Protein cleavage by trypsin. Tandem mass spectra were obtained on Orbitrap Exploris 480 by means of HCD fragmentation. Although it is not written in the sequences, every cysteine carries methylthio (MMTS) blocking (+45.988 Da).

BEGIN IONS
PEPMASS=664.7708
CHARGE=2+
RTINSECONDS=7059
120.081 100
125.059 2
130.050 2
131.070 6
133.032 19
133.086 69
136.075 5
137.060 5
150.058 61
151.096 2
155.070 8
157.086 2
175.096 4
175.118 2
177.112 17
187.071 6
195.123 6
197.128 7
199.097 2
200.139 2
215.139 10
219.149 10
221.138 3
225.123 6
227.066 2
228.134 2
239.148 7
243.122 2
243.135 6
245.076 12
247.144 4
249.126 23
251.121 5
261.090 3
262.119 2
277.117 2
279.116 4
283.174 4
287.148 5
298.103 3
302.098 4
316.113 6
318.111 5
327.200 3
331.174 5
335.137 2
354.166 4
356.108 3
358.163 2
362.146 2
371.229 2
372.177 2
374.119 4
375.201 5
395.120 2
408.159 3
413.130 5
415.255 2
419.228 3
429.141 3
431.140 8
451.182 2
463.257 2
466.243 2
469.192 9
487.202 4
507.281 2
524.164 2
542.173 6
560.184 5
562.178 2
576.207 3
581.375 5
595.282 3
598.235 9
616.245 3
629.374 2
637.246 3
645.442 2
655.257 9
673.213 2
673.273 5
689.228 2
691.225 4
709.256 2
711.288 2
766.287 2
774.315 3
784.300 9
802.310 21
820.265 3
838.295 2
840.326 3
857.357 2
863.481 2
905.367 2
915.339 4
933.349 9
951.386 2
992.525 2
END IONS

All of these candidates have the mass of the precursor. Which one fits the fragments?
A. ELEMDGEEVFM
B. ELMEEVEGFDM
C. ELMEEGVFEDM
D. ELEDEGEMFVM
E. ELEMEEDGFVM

Candidate D, ELEDEGEMFVM. A count of matched b and y ions gives 5 for A, 2 for B, 2 for C, 9 for D and 5 for E.

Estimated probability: 99%
Fragment assignments:
imm. F 120.081
y1 150.058
int EG 187.071
a2 215.139
int FV-CO 219.149
b2-H2O 225.123
int ED-H2O 227.066
b2 243.135
int ED 245.076
int FV 247.144
y2 249.126
int MF-CO 251.121
int EM 261.090
int MF 279.116
int EGE-H2O 298.103
int DEG 302.098
int EGE 316.113
int GEM 318.111
b3-H2O 354.166
int EDE-H2O 356.108
int LED 358.163
b3 372.177
int EDE 374.119
int EMF 408.159
int EDEG 431.140
b4-H2O 469.192
b4 487.202
b5-H2O 598.235
b5 616.245
b6-H2O 655.257
b6 673.273
a7 774.315
b7-H2O 784.300
b7 802.310
b8-H2O 915.339
b8 933.349